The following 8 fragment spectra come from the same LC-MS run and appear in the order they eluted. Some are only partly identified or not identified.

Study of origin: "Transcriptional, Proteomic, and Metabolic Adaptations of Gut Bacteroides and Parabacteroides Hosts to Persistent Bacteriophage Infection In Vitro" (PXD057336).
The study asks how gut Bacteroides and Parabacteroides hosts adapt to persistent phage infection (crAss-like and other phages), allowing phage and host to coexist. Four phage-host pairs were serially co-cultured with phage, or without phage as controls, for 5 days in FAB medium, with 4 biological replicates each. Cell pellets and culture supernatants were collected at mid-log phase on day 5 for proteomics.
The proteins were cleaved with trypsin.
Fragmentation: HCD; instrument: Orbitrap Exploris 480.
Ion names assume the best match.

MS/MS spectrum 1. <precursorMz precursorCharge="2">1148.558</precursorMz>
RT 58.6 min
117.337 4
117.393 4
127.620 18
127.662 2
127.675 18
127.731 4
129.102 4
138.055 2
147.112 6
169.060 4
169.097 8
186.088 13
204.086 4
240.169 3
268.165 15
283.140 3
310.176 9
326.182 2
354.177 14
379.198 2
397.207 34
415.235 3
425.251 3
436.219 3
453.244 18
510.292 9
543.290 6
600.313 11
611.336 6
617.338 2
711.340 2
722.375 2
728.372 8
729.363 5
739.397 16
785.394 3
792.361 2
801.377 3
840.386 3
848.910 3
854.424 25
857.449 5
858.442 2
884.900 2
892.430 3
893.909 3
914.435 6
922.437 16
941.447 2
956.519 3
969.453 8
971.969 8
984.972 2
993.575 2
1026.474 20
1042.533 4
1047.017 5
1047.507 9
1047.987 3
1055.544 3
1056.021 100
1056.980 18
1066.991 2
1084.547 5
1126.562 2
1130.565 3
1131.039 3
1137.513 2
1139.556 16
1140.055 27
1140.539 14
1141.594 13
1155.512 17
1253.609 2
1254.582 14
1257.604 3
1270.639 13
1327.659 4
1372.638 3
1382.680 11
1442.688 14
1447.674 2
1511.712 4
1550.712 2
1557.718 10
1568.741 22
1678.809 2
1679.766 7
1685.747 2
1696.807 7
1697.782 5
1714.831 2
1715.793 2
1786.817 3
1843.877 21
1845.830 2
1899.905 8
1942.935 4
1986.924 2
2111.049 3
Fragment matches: 147.112: y(1)+; 310.176: y(2)+; 397.207: y(3)+; 510.292: y(4)+; 611.336: y(5)+; 739.397: y(6)+; 854.424: y(7)+; 969.453: y(8)+; 1026.474: y(9)+; 1155.512: y(10)+; 1254.582: y(11)+; 1382.680: y(12)+; 1511.712: y(13)+; 1568.741: y(14)+; 1696.807: y(15)+; 848.910: y(15)++; 1843.877: y(16)+; 922.437: y(16)++; 1942.935: y(17)+; 971.969: y(17)++; 2111.049: y(19)+; 1056.021: y(19)++; 186.088: b(2)+; 283.140: b(3)+; 354.177: b(4)+; 453.244: b(5)+; 600.313: b(6)+; 728.372: b(7)+; 785.394: b(8)+; 914.435: b(9)+; 1042.533: b(10)+; 1141.594: b(11)+; 1270.639: b(12)+; 1327.659: b(13)+; 1442.688: b(14)+; 1557.718: b(15)+; 1786.817: b(17)+; 893.909: b(17)++; 1899.905: b(18)+; 1986.924: b(19)+; 129.102: y(1)-H2O+; 379.198: y(3)-H2O+; 722.375: y(6)-NH3+; 1137.513: y(10)-H2O+; 1550.712: y(14)-H2O+; 1678.809: y(15)-H2O+; 1679.766: y(15)-NH3+; 840.386: y(15)-NH3++; 1047.017: y(19)-H2O++; 1047.507: y(19)-NH3++; 169.060: b(2)-NH3+; 436.219: b(5)-NH3+; 711.340: b(7)-NH3+; 1253.609: b(12)-NH3+; 884.900: b(17)-H2O++; 941.447: b(18)-H2O++; 984.972: b(19)-H2O++; 1066.991: b(20)-NH3++; 326.182: a(4)+; 425.251: a(5)+; 1139.556: precursor-H2O++; 1140.055: precursor-NH3++; 169.097: PA internal; 268.165: PAV internal; 415.235: PAVF internal; 543.290: PAVFQ internal
Match: GQPAVFQGEKVEGN(deam)DQTISYK
Confidence in the match: confident
Alternatives: nothing close
Modifications: deamidation on N14 | Calculated monoisotopic mass: 2295.1019 Da | Intensity explained: 81% | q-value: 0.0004

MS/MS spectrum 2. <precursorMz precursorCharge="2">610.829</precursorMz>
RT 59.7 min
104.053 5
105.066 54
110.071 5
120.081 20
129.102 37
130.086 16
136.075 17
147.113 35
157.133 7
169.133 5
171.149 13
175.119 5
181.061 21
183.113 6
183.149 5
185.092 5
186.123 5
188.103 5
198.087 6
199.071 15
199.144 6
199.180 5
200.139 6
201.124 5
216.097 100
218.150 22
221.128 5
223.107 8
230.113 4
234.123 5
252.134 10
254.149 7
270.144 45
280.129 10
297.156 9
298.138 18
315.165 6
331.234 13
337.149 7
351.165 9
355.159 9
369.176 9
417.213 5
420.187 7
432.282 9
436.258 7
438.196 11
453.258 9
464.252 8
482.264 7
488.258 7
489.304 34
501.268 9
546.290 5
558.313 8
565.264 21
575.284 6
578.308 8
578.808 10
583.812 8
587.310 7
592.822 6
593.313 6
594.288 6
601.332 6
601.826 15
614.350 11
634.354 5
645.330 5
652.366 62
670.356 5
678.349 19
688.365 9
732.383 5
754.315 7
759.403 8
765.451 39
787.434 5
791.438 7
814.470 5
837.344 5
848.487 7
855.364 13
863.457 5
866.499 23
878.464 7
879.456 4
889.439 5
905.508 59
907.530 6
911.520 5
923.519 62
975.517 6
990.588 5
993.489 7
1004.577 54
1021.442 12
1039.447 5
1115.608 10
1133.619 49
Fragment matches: 147.113: y(1)+; 218.150: y(2)+; 331.234: y(3)+; 432.282: y(4)+; 489.304: y(5)+; 652.366: y(6)+; 765.451: y(7)+; 866.499: y(8)+; 923.519: y(9)+; 1133.619: y(11)+; 199.071: b(2)+; 298.138: b(3)+; 355.159: b(4)+; 129.102: y(1)-H2O+; 130.086: y(1)-NH3+; 200.139: y(2)-H2O+; 201.124: y(2)-NH3+; 634.354: y(6)-H2O+; 848.487: y(8)-H2O+; 905.508: y(9)-H2O+; 453.258: y(9)-H2O++; 1004.577: y(10)-H2O+; 1115.608: y(11)-H2O+; 558.313: y(11)-H2O++; 181.061: b(2)-H2O+; 280.129: b(3)-H2O+; 337.149: b(4)-H2O+; 438.196: b(5)-H2O+; 270.144: a(3)+; 601.826: precursor-H2O++; 369.176: Q(-nh3)VGT internal; 136.075: immonium Y
Match: SQ(-nh3)VGTLYGTLAK
Confidence in the match: unlikely
Alternatives: nothing close

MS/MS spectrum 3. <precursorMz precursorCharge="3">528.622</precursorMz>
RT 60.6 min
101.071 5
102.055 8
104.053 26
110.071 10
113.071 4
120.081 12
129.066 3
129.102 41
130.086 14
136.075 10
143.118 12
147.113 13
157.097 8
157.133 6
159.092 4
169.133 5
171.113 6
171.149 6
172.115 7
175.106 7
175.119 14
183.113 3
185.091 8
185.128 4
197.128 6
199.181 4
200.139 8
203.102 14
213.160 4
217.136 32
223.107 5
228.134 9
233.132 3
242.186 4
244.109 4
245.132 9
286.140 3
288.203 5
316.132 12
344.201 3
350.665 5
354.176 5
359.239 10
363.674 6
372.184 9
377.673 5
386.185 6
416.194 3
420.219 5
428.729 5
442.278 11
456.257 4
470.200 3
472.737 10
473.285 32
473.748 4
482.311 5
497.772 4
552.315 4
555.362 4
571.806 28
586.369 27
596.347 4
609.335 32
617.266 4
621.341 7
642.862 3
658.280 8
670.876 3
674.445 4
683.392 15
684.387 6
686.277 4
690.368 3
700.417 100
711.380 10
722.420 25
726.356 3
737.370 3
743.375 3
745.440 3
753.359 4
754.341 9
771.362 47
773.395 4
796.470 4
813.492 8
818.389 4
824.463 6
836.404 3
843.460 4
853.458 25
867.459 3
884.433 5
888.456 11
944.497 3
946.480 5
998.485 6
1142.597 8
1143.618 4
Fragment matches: 175.119: y(1)+; 288.203: y(2)+; 359.239: y(3)+; 473.285: y(4)+; 586.369: y(5)+; 700.417: y(6)+; 813.492: y(7)+; 242.186: b(2)+; 350.665: b(7)++; 771.362: b(8)+; 386.185: b(8)++; 884.433: b(9)+; 998.485: b(10)+; 456.257: y(4)-NH3+; 683.392: y(6)-NH3+; 796.470: y(7)-NH3+; 753.359: b(8)-H2O+; 754.341: b(8)-NH3+; 377.673: b(8)-NH3++
Match: LKDN(deam)GGNAINLNALR
Confidence in the match: probable
Alternatives: LKDNGGN(deam)AINLNALR [unlikely]
Modifications: deamidation on N4 | Calculated monoisotopic mass: 1582.8427 Da | Intensity explained: 32% | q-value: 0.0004

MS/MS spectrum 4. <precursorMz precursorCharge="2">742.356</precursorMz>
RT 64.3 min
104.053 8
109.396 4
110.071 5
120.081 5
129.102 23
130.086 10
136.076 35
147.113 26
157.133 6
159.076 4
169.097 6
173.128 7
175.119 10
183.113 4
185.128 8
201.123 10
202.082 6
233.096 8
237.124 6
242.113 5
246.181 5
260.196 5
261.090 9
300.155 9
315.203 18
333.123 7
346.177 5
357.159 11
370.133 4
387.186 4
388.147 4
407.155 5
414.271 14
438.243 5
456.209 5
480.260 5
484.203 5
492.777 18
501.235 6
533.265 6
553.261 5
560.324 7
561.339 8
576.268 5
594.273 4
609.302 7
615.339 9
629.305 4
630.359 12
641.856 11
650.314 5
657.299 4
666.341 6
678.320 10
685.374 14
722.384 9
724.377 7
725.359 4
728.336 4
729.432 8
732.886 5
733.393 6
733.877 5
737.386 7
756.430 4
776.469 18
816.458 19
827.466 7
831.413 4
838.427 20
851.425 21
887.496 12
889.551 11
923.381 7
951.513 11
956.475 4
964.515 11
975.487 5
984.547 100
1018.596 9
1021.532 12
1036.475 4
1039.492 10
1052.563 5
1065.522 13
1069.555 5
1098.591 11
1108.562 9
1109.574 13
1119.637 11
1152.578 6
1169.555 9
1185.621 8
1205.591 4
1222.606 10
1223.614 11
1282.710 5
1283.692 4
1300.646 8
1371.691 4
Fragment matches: 175.119: y(1)+; 480.260: y(4)+; 609.302: y(5)+; 722.384: y(6)+; 851.425: y(7)+; 964.515: y(8)+; 1021.532: y(9)+; 1108.562: y(10)+; 1222.606: y(11)+; 261.090: b(2)+; 1205.591: y(11)-NH3+; 233.096: a(2)+; 104.053: immonium M; 136.076: immonium Y; 1109.574: y(10)+ M+1; 1223.614: y(11)+ M+1
Match: MENSGIELEAAYR with an M+1 precursor
Confidence in the match: probable
Alternatives: nothing close
Modifications: none | Calculated monoisotopic mass: 1481.6820 Da | Intensity explained: 20% | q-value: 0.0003

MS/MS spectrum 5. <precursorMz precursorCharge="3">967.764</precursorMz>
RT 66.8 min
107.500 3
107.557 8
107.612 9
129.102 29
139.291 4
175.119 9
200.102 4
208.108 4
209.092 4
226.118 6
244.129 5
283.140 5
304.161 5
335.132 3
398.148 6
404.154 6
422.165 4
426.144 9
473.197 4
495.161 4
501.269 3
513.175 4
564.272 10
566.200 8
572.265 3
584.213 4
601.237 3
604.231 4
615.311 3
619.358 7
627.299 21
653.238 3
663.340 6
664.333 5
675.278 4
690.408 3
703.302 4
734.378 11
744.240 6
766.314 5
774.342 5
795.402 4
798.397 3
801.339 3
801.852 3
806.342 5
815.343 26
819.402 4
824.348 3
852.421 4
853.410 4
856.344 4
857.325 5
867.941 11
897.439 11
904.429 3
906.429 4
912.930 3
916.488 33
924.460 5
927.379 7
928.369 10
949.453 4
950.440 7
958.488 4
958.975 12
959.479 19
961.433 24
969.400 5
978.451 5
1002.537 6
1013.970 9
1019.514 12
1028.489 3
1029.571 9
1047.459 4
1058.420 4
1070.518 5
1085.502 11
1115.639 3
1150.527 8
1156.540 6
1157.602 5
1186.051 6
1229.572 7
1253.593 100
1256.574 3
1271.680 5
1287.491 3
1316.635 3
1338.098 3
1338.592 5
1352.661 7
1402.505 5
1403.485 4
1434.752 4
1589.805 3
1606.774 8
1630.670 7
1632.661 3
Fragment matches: 175.119: y(1)+; 564.272: y(5)+; 663.340: y(6)+; 734.378: y(7)+; 897.439: y(8)+; 1028.489: y(9)+; 1085.502: y(10)+; 1156.540: y(11)+; 1253.593: y(12)+; 627.299: y(12)++; 1352.661: y(13)+; 798.397: y(15)++; 912.930: y(17)++; 978.451: y(18)++; 1013.970: y(19)++; 1070.518: y(20)++; 1150.527: y(21)++; 1186.051: y(22)++; 1229.572: y(23)++; 1338.098: y(25)++; 226.118: b(2)+; 283.140: b(3)+; 601.237: b(6)+; 824.348: b(15)++; 208.108: b(2)-H2O+; 209.092: b(2)-NH3+; 426.144: b(4)-NH3+; 513.175: b(5)-NH3+; 584.213: b(6)-NH3+; 744.240: b(7)-NH3+; 856.344: b(8)-H2O+; 857.325: b(8)-NH3+; 927.379: b(9)-H2O+; 928.369: b(9)-NH3+; 1058.420: b(10)-H2O+; 1287.491: b(12)-H2O+; 1402.505: b(13)-H2O+; 1630.670: b(15)-NH3+; 815.343: b(15)-H2O++; 961.433: precursor-H2O+++; 244.129: DK internal; 473.197: NDDK internal; 1338.592: y(25)++ M+1
Match: QPGC(cam)SAC(cam)LAMNDDKVPAGMYAVSTSNR with an M+1 precursor
Confidence in the match: confident
Alternatives: nothing close
Modifications: carbamidomethylation on C4 and carbamidomethylation on C7 | Calculated monoisotopic mass: 2899.2721 Da | Intensity explained: 54% | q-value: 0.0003

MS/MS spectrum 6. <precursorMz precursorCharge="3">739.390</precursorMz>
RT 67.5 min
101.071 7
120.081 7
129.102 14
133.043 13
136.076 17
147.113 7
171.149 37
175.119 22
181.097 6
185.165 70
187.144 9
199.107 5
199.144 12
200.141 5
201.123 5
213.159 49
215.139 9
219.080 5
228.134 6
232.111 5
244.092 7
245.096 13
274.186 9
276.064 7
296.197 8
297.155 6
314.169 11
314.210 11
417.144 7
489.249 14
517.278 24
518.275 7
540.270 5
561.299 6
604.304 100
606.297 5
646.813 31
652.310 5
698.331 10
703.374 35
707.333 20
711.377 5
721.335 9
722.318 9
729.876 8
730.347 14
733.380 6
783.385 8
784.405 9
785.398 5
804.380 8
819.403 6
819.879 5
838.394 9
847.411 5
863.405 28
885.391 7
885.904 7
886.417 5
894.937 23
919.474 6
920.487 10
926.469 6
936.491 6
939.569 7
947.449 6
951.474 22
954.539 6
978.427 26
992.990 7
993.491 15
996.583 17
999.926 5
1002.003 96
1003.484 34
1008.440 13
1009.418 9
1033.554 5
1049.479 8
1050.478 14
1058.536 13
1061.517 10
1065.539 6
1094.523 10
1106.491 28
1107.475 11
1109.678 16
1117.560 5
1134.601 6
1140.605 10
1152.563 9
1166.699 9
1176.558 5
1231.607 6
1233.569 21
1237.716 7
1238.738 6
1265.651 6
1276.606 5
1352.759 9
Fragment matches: 175.119: y(1)+; 274.186: y(2)+; 517.278: y(5)+; 604.304: y(6)+; 703.374: y(7)+; 863.405: y(8)+; 978.427: y(9)+; 1049.479: y(10)+; 1106.491: y(11)+; 1276.606: y(13)+; 838.394: y(16)++; 894.937: y(17)++; 951.474: y(18)++; 1002.003: y(19)++; 1058.536: y(20)++; 213.159: b(2)+; 314.210: b(3)+; 939.569: b(8)+; 996.583: b(9)+; 1109.678: b(10)+; 1166.699: b(11)+; 1237.716: b(12)+; 1352.759: b(13)+; 886.417: y(17)-NH3++; 992.990: y(19)-H2O++; 993.491: y(19)-NH3++; 296.197: b(3)-H2O+; 185.165: a(2)+; 733.380: precursor-NH3+++; 187.144: LT-CO internal; 215.139: LT internal; 228.134: GLG internal; 244.092: EN internal; 276.064: DC(cam) internal; 133.043: immonium C(cam); 1050.478: y(10)+ M+1
Match: VLTIIRENGLGADC(cam)VSGGEVR with an M+1 precursor
Confidence in the match: confident
Alternatives: nothing close
Modifications: carbamidomethylation on C14 | Calculated monoisotopic mass: 2214.1427 Da | Intensity explained: 56% | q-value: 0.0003

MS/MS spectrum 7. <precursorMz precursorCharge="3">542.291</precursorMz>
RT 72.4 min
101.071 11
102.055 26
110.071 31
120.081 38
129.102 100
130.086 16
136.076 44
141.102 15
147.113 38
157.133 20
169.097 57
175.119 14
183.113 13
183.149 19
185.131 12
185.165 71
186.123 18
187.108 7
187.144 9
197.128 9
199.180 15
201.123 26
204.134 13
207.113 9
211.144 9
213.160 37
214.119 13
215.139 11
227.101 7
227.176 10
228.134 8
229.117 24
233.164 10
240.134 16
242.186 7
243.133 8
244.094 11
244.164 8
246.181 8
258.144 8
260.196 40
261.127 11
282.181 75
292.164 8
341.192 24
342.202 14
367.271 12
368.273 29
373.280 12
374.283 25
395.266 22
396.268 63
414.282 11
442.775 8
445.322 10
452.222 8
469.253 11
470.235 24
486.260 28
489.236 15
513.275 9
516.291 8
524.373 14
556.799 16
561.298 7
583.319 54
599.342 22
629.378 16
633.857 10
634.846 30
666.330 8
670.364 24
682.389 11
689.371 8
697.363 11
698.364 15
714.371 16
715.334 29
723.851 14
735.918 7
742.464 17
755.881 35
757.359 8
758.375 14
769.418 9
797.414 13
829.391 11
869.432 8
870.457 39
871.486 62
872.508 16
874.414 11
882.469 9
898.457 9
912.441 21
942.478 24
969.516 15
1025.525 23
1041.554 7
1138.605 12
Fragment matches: 147.113: y(1)+; 204.134: y(2)+; 341.192: y(3)+; 470.235: y(4)+; 583.319: y(5)+; 292.164: y(5)++; 682.389: y(6)+; 797.414: y(7)+; 912.441: y(8)+; 1025.525: y(9)+; 1138.605: y(10)+; 633.857: y(11)++; 755.881: y(13)++; 229.117: b(2)+; 486.260: b(4)+; 599.342: b(5)+; 942.478: b(8)+; 1041.554: b(9)+; 129.102: y(1)-H2O+; 130.086: y(1)-NH3+; 186.123: y(2)-H2O+; 187.108: y(2)-NH3+; 452.222: y(4)-H2O+; 561.298: y(10)-NH3++; 689.371: y(12)-H2O++; 201.123: a(2)+; 342.202: IID internal; 102.055: immonium E; 110.071: immonium H
Match: LDEKIIDDVLEHGK with an M+1 precursor
Confidence in the match: confident
Alternatives: nothing close
Modifications: none | Calculated monoisotopic mass: 1622.8516 Da | Intensity explained: 33% | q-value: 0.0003

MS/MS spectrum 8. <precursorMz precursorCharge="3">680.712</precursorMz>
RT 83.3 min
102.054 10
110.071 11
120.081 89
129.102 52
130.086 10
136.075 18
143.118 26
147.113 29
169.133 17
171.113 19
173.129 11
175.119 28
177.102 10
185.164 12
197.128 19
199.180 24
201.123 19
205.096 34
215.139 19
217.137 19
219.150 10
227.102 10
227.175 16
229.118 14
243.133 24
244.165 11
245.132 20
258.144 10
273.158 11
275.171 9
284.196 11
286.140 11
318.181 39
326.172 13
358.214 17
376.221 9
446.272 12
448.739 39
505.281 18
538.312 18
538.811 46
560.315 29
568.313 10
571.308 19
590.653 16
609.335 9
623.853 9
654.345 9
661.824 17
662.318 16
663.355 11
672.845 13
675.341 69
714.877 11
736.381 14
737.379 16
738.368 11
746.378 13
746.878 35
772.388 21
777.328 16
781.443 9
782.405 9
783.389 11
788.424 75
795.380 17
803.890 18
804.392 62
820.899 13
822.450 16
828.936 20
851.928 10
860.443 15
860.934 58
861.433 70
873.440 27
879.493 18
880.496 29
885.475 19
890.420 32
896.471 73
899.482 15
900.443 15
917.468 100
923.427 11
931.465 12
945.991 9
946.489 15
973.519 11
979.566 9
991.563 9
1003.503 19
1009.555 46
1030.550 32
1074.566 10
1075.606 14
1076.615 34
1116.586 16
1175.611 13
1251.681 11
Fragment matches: 175.119: y(1)+; 446.272: y(4)+; 560.315: y(5)+; 675.341: y(6)+; 788.424: y(7)+; 917.468: y(8)+; 1030.550: y(9)+; 243.133: b(2)+; 571.308: b(5)+; 781.443: b(7)+; 896.471: b(8)+; 448.739: b(8)++; 1009.555: b(9)+; 505.281: b(9)++; 1251.681: b(11)+; 900.443: y(8)-NH3+; 326.172: b(6)-NH3++; 215.139: a(2)+; 102.054: immonium E
Match: LEKEAPIDILEIDNTAVR with an M+1 precursor
Confidence in the match: probable
Alternatives: nothing close
Modifications: none | Calculated monoisotopic mass: 2038.0946 Da | Intensity explained: 29% | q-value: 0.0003